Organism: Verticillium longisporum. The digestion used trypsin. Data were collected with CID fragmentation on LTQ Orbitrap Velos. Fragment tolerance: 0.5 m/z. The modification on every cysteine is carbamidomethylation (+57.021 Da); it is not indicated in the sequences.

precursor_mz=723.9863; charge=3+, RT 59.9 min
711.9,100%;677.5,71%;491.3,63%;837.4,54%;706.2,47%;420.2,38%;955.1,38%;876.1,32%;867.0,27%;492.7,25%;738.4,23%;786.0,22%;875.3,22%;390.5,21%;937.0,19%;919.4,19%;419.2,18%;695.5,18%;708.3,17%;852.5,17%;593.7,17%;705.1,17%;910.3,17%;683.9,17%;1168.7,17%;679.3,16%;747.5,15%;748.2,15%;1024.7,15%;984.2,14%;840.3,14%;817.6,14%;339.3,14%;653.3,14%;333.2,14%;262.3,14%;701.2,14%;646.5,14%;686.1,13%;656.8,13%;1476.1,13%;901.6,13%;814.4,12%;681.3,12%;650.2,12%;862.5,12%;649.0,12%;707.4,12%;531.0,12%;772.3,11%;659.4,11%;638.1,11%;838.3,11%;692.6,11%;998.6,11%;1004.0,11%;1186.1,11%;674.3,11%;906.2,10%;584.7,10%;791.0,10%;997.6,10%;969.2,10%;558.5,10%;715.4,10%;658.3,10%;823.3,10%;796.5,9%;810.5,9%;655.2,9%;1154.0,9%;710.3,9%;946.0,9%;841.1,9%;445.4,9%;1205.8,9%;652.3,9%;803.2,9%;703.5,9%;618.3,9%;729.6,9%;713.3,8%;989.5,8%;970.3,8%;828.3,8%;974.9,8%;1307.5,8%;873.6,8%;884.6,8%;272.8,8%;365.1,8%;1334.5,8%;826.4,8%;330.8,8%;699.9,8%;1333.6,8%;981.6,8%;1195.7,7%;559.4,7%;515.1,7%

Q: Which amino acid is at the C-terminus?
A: The residue is arginine (R).

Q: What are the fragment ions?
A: 262.3 -> y2 +SR; 333.2 -> y3 +A; 420.2 -> y4 +S; 491.3 -> y5 +A; 677.5 -> y6 +W; 339.3 -> y6(2+); 837.4 -> y7 +C; 884.6 -> y14(2+); 814.4 -> b7; 558.5 -> b9(2+) +WD; 593.7 -> b10(2+) +A; 1333.6 -> b11 +F; 747.5 -> b12(2+) +C; 840.3 -> b13(2+) +W; 876.1 -> b14(2+) +A; 919.4 -> b15(2+) +S; 955.1 -> b16(2+) +A; 998.6 -> b17(2+) +S; 838.3 -> y7 M+1; 1334.5 -> b11 M+1

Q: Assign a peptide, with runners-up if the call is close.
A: ESGEKPWWDAFCWASASR
Probability correct: 99%
Competing matches: none

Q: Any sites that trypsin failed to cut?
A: None present.